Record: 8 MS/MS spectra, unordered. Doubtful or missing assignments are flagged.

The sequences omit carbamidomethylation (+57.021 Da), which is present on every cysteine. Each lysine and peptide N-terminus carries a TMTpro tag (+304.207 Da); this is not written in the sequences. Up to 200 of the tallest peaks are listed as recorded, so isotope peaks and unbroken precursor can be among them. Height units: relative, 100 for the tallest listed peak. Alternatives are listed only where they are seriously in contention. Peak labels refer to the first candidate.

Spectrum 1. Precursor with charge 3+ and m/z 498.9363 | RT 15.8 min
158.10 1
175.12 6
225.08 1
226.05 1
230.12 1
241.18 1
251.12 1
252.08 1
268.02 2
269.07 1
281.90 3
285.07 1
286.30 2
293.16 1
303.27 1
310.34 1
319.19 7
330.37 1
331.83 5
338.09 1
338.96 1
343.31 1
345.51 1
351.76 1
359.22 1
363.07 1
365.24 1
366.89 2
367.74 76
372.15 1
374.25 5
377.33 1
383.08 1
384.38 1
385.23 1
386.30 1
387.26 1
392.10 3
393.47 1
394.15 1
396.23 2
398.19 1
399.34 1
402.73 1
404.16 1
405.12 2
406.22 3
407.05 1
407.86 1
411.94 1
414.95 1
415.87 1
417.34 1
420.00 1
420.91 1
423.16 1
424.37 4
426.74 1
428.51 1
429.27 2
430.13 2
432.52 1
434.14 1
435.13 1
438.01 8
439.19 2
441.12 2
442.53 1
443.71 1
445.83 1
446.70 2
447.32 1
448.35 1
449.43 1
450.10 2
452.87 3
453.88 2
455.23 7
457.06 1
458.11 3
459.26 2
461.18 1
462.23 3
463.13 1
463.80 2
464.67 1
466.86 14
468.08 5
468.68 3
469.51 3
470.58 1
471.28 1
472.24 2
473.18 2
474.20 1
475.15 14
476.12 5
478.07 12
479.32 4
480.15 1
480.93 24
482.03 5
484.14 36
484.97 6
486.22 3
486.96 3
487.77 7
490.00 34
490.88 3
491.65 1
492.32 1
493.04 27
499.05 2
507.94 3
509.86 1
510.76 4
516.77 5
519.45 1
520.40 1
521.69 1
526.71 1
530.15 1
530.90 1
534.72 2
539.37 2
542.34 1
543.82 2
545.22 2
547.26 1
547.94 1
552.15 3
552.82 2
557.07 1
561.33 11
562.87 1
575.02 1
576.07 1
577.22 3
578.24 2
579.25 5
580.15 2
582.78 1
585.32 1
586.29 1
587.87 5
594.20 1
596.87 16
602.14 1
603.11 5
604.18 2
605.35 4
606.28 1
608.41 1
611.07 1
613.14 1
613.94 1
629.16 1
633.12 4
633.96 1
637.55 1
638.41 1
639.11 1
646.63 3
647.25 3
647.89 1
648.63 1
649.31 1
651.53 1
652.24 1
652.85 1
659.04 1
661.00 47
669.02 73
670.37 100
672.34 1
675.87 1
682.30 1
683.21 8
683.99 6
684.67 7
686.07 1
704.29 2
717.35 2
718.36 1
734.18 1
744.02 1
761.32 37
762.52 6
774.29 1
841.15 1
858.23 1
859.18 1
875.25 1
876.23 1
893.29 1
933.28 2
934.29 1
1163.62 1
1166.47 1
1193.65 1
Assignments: y1 175.12, y3 374.25, y4 475.15, y7 761.32, y9^2 466.86, b1 406.22, b4^2 367.74, b5^2 396.23, b7^2 510.76, b8^2 561.33, b9^2 596.87, b10^2 661.00, prec-18^3 493.04, y4 13C 476.12
Proposed peptides:
* TRGDGTQTAQR (prob. 99%)
Precursor mass error: -0.0 ppm
Matched intensity: 31%
Cleavages seen: 8 of 10
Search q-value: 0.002

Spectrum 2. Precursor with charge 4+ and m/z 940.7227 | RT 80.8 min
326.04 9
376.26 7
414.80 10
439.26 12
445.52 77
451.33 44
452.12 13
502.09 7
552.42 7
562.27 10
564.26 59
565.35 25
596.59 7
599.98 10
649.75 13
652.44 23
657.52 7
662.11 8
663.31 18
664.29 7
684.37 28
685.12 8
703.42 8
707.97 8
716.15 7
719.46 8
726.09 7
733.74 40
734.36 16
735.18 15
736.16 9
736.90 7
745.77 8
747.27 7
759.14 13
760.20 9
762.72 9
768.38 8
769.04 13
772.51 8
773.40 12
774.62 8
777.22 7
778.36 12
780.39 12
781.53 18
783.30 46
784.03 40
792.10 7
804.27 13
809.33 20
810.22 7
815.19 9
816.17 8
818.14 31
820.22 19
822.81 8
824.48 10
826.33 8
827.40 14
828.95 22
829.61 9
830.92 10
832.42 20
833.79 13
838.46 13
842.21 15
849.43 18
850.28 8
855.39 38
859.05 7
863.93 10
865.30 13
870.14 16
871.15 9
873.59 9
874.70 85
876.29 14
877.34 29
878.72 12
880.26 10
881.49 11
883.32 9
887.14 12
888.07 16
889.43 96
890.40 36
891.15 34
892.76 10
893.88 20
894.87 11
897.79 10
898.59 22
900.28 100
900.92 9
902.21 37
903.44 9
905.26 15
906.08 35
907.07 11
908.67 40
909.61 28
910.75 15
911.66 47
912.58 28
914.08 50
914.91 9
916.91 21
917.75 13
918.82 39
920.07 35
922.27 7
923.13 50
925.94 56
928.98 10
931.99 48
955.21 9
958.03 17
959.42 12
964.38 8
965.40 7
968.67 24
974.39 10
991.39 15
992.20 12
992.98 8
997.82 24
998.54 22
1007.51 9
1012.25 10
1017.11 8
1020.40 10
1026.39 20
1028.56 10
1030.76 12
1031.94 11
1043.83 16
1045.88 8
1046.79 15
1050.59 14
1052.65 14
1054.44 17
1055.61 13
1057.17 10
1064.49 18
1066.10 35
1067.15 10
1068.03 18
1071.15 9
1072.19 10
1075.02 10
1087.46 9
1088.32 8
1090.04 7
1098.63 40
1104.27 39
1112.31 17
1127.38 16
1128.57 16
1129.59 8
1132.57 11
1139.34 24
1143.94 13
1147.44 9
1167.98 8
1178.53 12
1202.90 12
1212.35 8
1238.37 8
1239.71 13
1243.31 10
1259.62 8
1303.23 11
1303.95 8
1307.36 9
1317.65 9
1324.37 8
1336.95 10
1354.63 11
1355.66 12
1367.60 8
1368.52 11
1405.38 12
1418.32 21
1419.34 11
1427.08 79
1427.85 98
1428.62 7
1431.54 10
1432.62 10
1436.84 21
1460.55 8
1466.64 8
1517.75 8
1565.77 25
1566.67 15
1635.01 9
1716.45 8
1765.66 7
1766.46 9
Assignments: y1 451.33, y2 564.26, y3 663.31, y5 889.43, y6 1052.65, y12^2 855.39, y15^2 997.82, y16^2 1054.44, y18^2 1147.44, b1 376.26, b6 777.22, b10 1238.37, b11 1367.60, b12 1466.64, b13 1565.77, b15 1765.66, b15^2 883.32, b23^2 1303.95, b24^2 1354.63, b3-18 502.09, b25-18^2 1427.08, y2 13C 565.35, y5 13C 890.40, b13 13C 1566.67, b15 13C 1766.46
Proposed peptides:
* ASGSGLCEGDEVVSINGNPCADLTYPEVIK (prob. 90%)
Precursor mass error: -0.3 ppm
Matched intensity: 17%
Cleavages seen: 15 of 29
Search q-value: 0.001

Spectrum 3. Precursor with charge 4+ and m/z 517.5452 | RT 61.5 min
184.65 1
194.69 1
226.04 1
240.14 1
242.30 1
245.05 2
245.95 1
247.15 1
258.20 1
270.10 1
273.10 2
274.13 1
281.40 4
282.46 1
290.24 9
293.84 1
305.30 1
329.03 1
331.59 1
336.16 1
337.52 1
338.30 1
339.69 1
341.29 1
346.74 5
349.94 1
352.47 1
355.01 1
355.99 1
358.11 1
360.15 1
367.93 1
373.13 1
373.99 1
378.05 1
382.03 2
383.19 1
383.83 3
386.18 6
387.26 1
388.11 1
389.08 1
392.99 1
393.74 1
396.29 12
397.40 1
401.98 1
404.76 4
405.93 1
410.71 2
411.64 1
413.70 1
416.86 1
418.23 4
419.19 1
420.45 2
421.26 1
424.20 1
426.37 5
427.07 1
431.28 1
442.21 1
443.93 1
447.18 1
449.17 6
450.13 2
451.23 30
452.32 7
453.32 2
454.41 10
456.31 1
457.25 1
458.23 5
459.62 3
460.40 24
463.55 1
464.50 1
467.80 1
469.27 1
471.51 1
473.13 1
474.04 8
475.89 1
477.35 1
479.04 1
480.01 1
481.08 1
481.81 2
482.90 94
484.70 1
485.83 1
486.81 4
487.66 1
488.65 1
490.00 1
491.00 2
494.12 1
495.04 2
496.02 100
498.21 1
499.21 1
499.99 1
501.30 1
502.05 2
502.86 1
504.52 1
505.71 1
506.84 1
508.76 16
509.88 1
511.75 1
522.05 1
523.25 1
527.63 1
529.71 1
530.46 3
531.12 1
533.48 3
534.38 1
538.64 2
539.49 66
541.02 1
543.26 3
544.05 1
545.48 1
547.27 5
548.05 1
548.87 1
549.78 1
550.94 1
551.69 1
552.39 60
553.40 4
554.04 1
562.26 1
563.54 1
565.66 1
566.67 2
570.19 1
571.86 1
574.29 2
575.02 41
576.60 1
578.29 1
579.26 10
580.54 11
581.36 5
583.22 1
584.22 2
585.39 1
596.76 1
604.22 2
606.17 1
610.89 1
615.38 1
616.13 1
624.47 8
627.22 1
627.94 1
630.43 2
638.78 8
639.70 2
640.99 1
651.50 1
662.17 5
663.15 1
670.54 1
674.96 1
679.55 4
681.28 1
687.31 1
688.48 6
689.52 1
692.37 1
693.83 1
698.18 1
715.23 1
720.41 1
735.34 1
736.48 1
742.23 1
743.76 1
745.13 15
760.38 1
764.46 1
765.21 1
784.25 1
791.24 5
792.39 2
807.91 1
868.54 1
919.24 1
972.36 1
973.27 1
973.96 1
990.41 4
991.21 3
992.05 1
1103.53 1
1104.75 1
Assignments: y1 451.23, y2 579.26, y2^2 290.24, y3^2 346.74, y5^2 454.41, y6^2 482.90, y7^2 539.49, y8^2 575.02, y9^2 638.78, b1 418.23, b2 547.27, b3 662.17, b4 791.24, b4^2 396.29, b5^2 460.40, b6 990.41, b6^2 496.02, b7^2 552.39, b8^2 580.54, b9^2 624.47, b10^2 688.48, b11^2 745.13, b6-18^2 486.81, b7-18^2 543.26, y6-18^2 or y6-17^2 474.04, b1 13C 419.19, y1 13C 452.32, b3 13C 663.15, b4 13C 792.39
Proposed peptides:
* IEDEQALGSQLQK (prob. 99%)
Precursor mass error: +0.6 ppm
Matched intensity: 74%
Cleavages seen: 12 of 12
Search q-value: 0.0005

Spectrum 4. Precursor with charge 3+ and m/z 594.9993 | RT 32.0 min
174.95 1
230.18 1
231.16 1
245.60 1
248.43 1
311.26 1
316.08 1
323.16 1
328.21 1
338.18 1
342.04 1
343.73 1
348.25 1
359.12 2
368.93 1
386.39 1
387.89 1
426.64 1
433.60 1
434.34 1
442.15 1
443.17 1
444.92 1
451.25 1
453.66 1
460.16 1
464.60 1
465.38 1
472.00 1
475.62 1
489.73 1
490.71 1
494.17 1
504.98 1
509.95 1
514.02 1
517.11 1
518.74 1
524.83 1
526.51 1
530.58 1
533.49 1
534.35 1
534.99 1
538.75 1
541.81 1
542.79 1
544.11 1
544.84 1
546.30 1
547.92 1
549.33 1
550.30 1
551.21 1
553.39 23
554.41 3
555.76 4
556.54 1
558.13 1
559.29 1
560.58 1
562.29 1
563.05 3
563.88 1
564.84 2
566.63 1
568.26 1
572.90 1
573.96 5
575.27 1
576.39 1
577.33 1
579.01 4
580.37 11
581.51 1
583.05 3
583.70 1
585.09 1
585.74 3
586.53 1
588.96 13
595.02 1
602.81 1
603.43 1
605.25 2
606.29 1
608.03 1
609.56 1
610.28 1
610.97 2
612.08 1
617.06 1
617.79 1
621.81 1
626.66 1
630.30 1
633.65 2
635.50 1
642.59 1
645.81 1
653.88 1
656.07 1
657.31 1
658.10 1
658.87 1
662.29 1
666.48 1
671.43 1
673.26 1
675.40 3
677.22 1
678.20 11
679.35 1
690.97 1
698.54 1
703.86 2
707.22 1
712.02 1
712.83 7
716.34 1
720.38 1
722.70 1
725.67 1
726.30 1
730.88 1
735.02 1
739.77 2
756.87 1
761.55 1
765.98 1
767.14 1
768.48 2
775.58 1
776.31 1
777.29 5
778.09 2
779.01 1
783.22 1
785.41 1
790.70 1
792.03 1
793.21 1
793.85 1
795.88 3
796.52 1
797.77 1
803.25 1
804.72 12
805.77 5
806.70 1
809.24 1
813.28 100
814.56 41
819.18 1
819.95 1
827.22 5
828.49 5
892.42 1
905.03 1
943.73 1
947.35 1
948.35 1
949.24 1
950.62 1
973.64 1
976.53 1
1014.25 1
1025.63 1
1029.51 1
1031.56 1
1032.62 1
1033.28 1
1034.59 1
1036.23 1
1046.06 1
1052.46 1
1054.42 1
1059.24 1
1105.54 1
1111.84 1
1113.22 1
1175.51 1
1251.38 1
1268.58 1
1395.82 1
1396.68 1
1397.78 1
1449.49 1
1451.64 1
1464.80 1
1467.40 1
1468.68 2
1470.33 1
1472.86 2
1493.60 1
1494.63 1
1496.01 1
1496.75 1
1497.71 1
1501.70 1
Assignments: y6 573.96, y8^2 553.39, y10^2 675.40, b2 563.05, b3 678.20, b4^2 555.76, b5^2 605.25, b8^2 712.83, b10^2 804.72, b10-18^2 795.88, prec-18^3 588.96, b2 13C 563.88, b3 13C 679.35
Proposed peptides:
* EEDKVGGTPSR (prob. 99%)
Precursor mass error: -0.4 ppm
Matched intensity: 24%
Cleavages seen: 7 of 10
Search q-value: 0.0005

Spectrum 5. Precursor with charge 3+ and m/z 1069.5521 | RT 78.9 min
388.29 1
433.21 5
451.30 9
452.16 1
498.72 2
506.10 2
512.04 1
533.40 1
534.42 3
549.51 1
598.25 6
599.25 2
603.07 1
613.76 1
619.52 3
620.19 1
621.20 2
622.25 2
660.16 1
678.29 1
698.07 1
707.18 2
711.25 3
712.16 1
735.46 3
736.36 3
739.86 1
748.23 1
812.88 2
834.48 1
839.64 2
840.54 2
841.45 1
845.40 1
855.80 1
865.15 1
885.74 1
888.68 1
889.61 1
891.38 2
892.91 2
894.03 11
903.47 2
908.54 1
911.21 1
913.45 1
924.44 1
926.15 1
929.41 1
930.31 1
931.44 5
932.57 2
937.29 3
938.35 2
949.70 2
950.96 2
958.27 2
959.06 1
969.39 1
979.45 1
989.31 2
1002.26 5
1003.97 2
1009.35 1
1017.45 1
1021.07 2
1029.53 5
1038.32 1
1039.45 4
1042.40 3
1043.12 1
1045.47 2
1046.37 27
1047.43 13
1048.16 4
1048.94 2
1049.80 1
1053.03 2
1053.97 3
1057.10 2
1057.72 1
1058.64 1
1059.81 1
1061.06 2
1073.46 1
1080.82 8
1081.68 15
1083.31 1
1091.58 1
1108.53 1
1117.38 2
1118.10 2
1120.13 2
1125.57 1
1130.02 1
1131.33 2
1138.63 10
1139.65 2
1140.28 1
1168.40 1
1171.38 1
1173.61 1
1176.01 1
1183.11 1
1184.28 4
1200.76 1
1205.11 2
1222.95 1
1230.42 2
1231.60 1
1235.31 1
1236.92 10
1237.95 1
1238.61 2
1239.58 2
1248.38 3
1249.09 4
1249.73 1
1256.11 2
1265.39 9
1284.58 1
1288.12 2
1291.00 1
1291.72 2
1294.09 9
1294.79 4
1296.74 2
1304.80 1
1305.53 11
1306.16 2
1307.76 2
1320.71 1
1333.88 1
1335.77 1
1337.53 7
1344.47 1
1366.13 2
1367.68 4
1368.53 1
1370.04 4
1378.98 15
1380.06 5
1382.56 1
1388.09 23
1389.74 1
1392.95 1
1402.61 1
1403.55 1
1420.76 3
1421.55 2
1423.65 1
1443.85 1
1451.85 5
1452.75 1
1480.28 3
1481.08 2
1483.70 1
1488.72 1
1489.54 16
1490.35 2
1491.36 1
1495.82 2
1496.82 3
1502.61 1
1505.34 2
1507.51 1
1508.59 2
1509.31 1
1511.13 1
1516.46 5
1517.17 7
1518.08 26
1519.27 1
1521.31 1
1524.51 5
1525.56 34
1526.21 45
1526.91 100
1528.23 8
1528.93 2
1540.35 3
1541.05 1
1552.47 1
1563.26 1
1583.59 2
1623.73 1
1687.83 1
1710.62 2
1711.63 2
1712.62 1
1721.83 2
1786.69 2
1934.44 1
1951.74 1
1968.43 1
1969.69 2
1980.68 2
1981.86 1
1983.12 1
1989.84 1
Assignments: y1 451.30, y2 598.25, y4 840.54, y8 1367.68, y11^2 894.03, y13^2 1002.26, y14^2 1045.47, y15^2 1080.82, y16^2 1138.63, y18^2 1236.92, y19^2 1265.39, y20^2 1294.09, y22^2 1388.09, b3 621.20, b5 735.46, b7 931.44, b8 1046.37, b12 1420.76, b13 1583.59, b14 1711.63, b19^2 1184.28, b21^2 1305.53, b8-17 1029.53, y1 13C 452.16, y2 13C 599.25, y4 13C 841.45, b7 13C 932.57, b8 13C 1047.43, y8 13C 1368.53, b14 13C 1712.62
Proposed peptides:
* QTSGGPVDASSEYQQELERELFK (prob. 99%)
Precursor mass error: -1.4 ppm
Matched intensity: 27%
Cleavages seen: 15 of 22
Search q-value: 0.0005

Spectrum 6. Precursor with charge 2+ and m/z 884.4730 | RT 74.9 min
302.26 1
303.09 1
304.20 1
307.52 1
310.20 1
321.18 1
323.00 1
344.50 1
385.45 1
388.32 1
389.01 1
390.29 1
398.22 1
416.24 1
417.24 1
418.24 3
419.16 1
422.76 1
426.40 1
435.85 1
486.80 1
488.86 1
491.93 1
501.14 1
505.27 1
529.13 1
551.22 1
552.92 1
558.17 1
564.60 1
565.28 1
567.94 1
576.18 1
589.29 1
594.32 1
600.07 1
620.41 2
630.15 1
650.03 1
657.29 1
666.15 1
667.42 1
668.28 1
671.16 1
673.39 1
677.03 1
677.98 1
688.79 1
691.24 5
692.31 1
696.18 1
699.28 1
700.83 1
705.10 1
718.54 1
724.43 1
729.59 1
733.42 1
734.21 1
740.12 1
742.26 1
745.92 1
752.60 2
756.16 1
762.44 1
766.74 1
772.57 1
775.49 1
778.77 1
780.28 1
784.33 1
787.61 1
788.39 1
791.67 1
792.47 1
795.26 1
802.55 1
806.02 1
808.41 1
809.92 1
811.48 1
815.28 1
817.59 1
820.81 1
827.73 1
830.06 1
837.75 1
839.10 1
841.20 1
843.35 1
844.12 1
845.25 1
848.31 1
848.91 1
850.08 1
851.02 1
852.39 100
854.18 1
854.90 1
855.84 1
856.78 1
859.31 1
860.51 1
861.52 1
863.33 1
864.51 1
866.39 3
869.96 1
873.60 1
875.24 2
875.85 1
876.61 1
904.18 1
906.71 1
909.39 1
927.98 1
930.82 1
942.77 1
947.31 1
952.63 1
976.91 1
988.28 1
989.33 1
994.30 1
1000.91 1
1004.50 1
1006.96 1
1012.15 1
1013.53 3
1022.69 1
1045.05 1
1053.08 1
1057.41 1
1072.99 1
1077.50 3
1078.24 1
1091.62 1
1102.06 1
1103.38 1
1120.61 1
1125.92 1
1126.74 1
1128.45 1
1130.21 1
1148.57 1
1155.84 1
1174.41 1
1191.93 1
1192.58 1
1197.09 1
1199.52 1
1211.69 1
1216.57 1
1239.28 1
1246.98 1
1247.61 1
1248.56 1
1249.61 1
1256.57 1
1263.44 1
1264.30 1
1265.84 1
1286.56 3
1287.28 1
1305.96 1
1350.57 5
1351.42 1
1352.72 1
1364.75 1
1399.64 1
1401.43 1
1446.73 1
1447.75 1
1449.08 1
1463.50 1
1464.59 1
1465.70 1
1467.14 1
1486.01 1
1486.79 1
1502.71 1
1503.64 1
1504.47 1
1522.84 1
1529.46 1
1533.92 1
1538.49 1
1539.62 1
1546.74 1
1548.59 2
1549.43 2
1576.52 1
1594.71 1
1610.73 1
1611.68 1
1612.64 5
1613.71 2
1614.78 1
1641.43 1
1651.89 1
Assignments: y10 1077.50, y13 1350.57, b1 418.24, b4 691.24, b1 13C 419.16, b4 13C 692.31, y13 13C 1351.42
Proposed peptides:
* ISADAMM(+15.99)QALLGAR (prob. 75%)
* ISADAM(+15.99)MQALLGAR (prob. 15%)
These differ only in where the modification sits.

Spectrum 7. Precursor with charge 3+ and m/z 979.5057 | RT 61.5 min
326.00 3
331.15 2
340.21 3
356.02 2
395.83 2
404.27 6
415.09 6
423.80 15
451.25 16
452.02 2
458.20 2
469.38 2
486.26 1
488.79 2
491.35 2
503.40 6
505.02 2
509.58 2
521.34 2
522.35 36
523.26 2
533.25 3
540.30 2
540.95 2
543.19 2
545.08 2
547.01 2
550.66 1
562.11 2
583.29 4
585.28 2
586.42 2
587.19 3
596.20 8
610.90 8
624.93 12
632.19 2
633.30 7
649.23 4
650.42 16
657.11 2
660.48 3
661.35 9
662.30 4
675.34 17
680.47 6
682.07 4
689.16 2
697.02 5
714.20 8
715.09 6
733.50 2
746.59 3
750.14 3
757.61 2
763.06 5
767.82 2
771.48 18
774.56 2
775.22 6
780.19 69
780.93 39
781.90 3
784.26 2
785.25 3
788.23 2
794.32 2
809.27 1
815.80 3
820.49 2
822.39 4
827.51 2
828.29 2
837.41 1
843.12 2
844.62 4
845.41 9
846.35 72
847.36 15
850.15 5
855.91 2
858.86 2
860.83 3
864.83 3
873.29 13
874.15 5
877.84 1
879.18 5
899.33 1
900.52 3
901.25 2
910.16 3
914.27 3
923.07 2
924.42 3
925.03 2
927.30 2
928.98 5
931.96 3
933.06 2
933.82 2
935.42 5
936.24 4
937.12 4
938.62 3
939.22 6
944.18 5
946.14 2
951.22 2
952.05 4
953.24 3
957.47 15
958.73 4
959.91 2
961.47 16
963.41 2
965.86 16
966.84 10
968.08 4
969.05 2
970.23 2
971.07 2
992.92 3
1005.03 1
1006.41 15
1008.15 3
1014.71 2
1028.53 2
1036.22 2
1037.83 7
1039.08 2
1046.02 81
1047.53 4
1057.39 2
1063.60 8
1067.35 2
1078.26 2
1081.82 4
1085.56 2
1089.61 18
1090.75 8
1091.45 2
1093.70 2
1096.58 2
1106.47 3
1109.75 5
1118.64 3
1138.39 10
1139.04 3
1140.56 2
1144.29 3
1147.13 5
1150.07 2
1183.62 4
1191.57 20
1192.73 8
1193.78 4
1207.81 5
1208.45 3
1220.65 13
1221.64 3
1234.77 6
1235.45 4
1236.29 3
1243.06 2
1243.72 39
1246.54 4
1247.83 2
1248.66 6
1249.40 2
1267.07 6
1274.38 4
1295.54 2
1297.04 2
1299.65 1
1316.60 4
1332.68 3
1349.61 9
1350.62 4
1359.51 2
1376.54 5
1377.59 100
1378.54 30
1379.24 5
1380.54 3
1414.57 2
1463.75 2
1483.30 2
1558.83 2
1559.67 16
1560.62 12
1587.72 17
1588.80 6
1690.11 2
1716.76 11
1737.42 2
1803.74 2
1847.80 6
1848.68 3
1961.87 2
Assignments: y1 451.25, y2 522.35, y3 650.42, y5 846.35, y5^2 423.80, y7 1089.61, y8 1220.65, y8^2 610.90, y9 1349.61, y9^2 675.34, y11 1559.67, y11^2 780.19, y12^2 845.41, y13^2 873.29, y15^2 965.86, y18^2 1138.39, y21^2 1267.07, b1 404.27, b4 661.35, b6 935.42, b7 1006.41, b8 1063.60, b9 1191.57, b10 1248.66, b10^2 624.93, b11 1377.59, b13 1587.72, b14 1716.76, b15 1847.80, b16 1961.87, b17^2 1046.02, b21^2 1243.72, y11-18^2 771.48, y2 13C 523.26, b4 13C 662.30, y5 13C 847.36, y7 13C 1090.75, b9 13C 1192.73, y8 13C 1221.64, y9 13C 1350.62, b11 13C 1378.54, y11 13C 1560.62, b13 13C 1588.80, b15 13C 1848.68
Proposed peptides:
* VSAVNCAGQGEPIEMNEPVQAK (prob. 99%)
Precursor mass error: -2.6 ppm
Matched intensity: 61%
Cleavages seen: 16 of 21
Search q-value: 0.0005

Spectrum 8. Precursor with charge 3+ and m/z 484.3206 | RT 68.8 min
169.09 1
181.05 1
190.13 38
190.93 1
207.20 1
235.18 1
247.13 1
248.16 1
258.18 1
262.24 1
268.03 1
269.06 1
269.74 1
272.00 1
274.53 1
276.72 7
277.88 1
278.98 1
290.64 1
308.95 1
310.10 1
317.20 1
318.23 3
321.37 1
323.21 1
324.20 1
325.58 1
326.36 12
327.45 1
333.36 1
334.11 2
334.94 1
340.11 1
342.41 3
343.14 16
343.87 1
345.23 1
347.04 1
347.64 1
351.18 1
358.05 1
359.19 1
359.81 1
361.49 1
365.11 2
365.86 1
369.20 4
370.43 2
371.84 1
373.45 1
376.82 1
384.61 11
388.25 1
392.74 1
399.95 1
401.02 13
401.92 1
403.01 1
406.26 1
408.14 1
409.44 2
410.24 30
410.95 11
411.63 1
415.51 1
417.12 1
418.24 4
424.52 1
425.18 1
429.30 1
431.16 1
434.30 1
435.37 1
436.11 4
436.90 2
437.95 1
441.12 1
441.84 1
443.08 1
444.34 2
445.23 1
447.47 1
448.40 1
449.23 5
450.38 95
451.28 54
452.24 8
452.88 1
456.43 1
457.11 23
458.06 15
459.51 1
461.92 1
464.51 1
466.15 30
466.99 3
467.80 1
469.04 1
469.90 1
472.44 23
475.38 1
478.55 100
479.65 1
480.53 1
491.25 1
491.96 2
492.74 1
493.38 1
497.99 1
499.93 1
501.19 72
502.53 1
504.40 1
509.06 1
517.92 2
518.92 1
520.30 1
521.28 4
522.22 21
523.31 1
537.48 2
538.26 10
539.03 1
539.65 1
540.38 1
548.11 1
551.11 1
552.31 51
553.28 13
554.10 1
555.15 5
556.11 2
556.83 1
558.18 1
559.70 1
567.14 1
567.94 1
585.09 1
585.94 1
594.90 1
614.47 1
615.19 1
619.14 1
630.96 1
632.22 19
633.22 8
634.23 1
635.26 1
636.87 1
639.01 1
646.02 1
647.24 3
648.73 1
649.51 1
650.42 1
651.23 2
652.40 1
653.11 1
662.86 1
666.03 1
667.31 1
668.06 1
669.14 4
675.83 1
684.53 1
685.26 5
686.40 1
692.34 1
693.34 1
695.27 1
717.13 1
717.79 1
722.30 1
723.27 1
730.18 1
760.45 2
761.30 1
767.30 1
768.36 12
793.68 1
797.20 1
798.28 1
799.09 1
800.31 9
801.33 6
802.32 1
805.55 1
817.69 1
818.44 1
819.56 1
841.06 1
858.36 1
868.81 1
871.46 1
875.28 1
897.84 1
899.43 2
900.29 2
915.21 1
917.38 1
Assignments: y2 552.31, y2^2 276.72, y3^2 326.36, y5^2 410.24, b1 418.24, b3 632.22, b4^2 365.11, b5 800.31, b6^2 450.38, b5^2 or y5-18^2 401.02, b7^2 or b2-18 501.19, prec-18^3 478.55, y2 13C 553.28, b3 13C 633.22, b5 13C 801.33
Proposed peptides:
* LTIPAVTK (prob. 99%)
Precursor mass error: -1.1 ppm
Matched intensity: 52%
Cleavages seen: 5 of 7
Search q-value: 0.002

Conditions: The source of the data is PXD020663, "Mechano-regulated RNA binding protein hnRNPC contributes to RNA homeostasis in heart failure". Sample species: Homo sapiens. The study asks how extracellular matrix remodelling in heart failure changes the RNA-binding protein hnRNPC, its localisation to the sarcomeric Z-disk, and alternative splicing. The proteomics part uses hnRNPC immunoprecipitation and TMT-labelled quantitative proteomics. FASP tryptic digestion, TMTpro 16-plex or TMT 10-plex labelling, basic reversed-phase prefractionation into 10 concatenated fractions, nanoLC on C18 Orbitrap Fusion Lumos, data-dependent SPS-MS3 reporter quantitation. Digestion enzyme: trypsin. Fragmentation was carried out by CID, with Orbitrap Fusion Lumos as the instrument. MS2 resolution: low (0.5 m/z tolerance).